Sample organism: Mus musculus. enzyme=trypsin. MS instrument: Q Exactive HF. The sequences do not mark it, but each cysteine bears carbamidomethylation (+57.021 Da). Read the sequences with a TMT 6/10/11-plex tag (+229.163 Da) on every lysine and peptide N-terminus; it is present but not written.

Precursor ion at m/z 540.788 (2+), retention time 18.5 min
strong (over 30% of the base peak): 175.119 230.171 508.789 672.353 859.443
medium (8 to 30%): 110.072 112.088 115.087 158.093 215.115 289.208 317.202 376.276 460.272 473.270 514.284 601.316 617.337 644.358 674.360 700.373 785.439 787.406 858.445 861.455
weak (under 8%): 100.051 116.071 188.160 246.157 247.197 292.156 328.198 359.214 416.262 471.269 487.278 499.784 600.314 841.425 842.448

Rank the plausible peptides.
SM[+15.9949]NSALGR
Confidence: very high
Competing matches: -

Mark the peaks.
175.12 [y1]; 416.26 [y4]; 617.34 [y6]; 317.20 [b1]; 158.09 [y1-NH3]; 215.12 [y2-NH3]; 328.20 [y3-NH3]; 600.31 [y6-NH3]; 700.37 [y7-CH4SO]; 514.28 [b3-CH4SO]; 601.32 [b4-CH4SO]; 672.35 [b5-CH4SO]; 785.44 [b6-CH4SO]; 289.21 [a1]; 508.79 [parent-CH4SO^2+]; 112.09 [imm. R-NH3]; 230.17 [intact tag]

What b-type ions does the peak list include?
b1.

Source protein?
Aminoacyl tRNA synthase complex-interacting multifunctional protein 2 (Aimp2, Q8R010), residues 258 to 265.